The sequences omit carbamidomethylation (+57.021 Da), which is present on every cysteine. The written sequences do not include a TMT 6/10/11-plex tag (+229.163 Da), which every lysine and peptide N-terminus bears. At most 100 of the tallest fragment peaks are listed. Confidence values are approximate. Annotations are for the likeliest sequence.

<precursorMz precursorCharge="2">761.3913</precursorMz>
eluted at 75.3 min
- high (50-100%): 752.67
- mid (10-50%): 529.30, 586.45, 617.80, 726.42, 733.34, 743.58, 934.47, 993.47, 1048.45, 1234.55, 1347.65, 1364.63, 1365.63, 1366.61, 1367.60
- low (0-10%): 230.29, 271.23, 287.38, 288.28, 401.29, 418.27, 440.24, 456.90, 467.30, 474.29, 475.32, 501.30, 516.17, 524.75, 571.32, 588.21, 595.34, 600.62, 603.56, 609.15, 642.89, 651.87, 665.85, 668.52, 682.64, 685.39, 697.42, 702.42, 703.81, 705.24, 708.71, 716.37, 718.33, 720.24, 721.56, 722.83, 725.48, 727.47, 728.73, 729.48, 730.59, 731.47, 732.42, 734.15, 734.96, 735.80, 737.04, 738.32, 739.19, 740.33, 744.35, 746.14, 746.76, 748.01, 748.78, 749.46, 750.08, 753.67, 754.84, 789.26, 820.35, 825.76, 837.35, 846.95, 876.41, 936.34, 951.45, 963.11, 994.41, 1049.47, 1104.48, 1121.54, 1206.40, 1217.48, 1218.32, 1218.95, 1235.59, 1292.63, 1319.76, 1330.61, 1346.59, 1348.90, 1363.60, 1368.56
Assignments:
474.29,y3
588.21,y4
702.42,y5
993.47,y8
1121.54,y9
401.29,b2
529.30,b3
586.45,b4
733.34,b5
820.35,b6
934.47,b7
1048.45,b8
1234.55,b9
1347.65,b10
571.32,y4-NH3
685.39,y5-NH3
1104.48,y9-NH3
1330.61,b10-NH3
501.30,a3
752.67,parent-H2O++
475.32,y3 13C
734.15,b5 13C
994.41,y8 13C
1049.47,b8 13C
Likeliest peptide: GNQGFSNNWLR
ID confidence: firm, 99%
Modified residues: only the fixed ones | Mass error: -0.4 ppm | Bond coverage: 9 of 10 | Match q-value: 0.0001 | Protein match: Cartilage acidic protein 1 (Crtac1, Q8R555) | Location: 438-448

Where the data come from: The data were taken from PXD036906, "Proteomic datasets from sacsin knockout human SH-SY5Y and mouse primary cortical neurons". This one is from Mus musculus. The digestion used trypsin. MS2 fragmentation method: CID. Fragments were measured at unit resolution, so match them within 0.5 m/z.